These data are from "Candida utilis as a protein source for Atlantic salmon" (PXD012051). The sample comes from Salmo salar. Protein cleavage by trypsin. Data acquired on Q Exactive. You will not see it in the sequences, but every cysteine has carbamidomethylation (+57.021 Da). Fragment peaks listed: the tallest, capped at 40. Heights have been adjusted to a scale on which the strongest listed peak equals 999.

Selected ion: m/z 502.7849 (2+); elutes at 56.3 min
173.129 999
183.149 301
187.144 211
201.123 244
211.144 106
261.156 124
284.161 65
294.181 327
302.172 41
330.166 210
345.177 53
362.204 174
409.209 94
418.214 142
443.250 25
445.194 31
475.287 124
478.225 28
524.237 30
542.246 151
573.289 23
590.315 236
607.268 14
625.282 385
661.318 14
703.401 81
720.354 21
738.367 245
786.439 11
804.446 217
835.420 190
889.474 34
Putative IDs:
  SITIDITNK (confident, 99%)
Molecular formula: C43H77N11O16
Monoisotopic mass: 1003.5550 Da
Explained intensity: 53%
Bonds covered: 6 of 8
Precursor neutral mass: 1003.555 Da
Residues whose order the peaks leave open: S1-I2, N8-K9
Annotation:
  173.129 a2
  201.123 b2
  261.156 y2
  284.161 b3-18
  302.172 b3
  330.166 internal TID
  345.177 y3-17
  362.204 y3
  443.250 internal ITID
  475.287 y4
  573.289 y5-17
  590.315 y5
  703.401 y6
  786.439 y7-18
  804.446 y7
Likely also present: VAPLSEDFK/2 at m/z 503.27, with y2 294.181, y3 409.209, y5 625.282, y6 738.367, y7 835.420